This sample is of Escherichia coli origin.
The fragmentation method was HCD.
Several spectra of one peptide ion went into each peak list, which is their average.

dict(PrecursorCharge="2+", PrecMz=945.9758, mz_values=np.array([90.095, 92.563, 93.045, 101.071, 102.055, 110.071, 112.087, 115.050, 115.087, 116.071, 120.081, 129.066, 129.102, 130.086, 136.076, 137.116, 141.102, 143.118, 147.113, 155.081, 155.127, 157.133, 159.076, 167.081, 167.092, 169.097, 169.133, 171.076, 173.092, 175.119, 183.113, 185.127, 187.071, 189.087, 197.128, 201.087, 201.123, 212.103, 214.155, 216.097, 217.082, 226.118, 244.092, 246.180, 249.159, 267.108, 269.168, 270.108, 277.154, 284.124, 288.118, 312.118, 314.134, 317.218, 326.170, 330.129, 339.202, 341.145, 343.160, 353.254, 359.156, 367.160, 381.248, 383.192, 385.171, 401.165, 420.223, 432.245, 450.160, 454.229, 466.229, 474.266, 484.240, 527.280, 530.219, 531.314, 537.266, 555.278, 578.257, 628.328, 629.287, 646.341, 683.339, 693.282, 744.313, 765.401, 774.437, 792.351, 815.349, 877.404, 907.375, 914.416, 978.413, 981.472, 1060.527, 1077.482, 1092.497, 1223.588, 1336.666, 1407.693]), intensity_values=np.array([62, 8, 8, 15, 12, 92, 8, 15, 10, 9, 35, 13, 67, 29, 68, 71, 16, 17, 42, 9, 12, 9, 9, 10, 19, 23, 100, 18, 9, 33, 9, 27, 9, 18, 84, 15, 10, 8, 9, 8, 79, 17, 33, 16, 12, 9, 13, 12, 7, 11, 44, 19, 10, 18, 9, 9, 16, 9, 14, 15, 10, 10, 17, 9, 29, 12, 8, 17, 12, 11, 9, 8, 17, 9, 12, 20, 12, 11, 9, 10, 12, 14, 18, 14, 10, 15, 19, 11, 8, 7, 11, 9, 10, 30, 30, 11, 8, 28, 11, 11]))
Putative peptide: TDAPVALYGNDKDVDAVK, 99%
Mods: none
Elemental formula: C82H131N21O30
Calculated monoisotopic mass: 1889.9371 Da
From protein: Thiosulfate sulfurtransferase YnjE (ynjE, P78067)
Residues: 95-112
Taxon: Escherichia coli
What each peak is:
217.08 b2
136.08 Imm-Y
129.10 y1-H2O
288.12 b3
147.11 y1
1060.53 y10
385.17 b4
130.09 y1-NH3
1223.59 y11
531.31 y5
774.44 y7
189.09 a2
317.22 y3
381.25 int(PVAL)
484.24 b5
432.25 y4
339.20 int(APVA)
246.18 y2
646.34 y6
401.17 int(DVDA)
450.16 int(YGND)
537.27 b6-H2O
270.11 b3-H2O
555.28 b6
1336.67 y12
284.12 int(DAP)
359.16 int(DKD)
367.16 b4-H2O
628.33 y6-H2O
466.23 b5-H2O
383.19 int(DAPV)
527.28 a6
330.13 int(DVD)